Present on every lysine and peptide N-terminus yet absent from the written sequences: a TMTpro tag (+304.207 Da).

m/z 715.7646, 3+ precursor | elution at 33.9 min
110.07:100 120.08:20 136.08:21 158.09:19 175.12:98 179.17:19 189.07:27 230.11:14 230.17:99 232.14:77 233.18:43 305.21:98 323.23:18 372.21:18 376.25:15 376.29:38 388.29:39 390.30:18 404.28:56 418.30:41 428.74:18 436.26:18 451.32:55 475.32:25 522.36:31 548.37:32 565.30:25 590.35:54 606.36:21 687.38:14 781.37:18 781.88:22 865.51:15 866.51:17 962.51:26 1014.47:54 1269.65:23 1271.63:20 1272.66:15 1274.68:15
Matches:
* VADISGDTQKAK - 0.99
Calculated mass: 2144.2623 Da
Precursor error: +4.5 ppm
Explained intensity: 27%
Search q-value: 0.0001
Source protein: Staphylococcal nuclease domain-containing protein 1 (SND1, Q7KZF4)
Residues: 504-515
Species: Homo sapiens
Observed mass: 2144.272 Da
Order not fixed by the main ion series: I4-D7, T8-K10
Assigned peaks: 451.32: y1 | 522.36: y2 | 404.28: b1 | 475.32: b2 | 590.35: b3 | 962.51: b7 | 376.29: a1 | 305.21: whole tag

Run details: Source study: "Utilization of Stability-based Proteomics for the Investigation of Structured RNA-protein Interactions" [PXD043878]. Sample: Homo sapiens. Digestion: trypsin. The spectra come from Orbitrap Exploris 480, and fragmentation was by HCD.